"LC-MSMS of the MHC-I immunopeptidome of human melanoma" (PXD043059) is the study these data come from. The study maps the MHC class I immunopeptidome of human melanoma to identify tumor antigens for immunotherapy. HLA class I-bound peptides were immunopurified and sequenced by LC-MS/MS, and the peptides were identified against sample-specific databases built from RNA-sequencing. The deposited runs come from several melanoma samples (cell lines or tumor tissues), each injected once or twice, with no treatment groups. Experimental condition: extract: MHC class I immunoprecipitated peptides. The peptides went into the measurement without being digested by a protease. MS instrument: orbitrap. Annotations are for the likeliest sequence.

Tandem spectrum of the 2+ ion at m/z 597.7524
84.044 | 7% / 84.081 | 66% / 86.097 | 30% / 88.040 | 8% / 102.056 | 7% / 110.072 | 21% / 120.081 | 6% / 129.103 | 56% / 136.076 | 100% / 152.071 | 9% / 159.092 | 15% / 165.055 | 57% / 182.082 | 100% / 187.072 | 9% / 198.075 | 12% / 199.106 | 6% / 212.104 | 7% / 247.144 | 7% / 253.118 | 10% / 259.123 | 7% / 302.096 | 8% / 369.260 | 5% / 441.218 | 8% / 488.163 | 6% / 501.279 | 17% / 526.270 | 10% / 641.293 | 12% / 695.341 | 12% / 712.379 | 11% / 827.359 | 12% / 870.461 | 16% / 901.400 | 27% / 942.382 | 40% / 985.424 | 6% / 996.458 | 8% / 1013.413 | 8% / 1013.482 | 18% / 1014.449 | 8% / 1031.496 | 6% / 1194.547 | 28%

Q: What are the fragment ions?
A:
* 182.082 = y1
* 136.076 = immonium Y
* 84.081 = immonium K-NH3
* 942.382 = b8
* 641.293 = b5
* 827.359 = b7
* 526.270 = b4
* 253.118 = y2
* 302.096 = int DGE
* 88.040 = immonium D
* 1013.413 = b9
* 102.056 = immonium E
* 84.044 = immonium E-H2O
* 985.424 = a9

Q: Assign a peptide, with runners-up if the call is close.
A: KYYADGEDAY, high

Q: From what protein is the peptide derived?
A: N-alpha-acetyltransferase 10 (NAA10, P41227), residues 136 to 145; it is shared, with other genes numbering 1.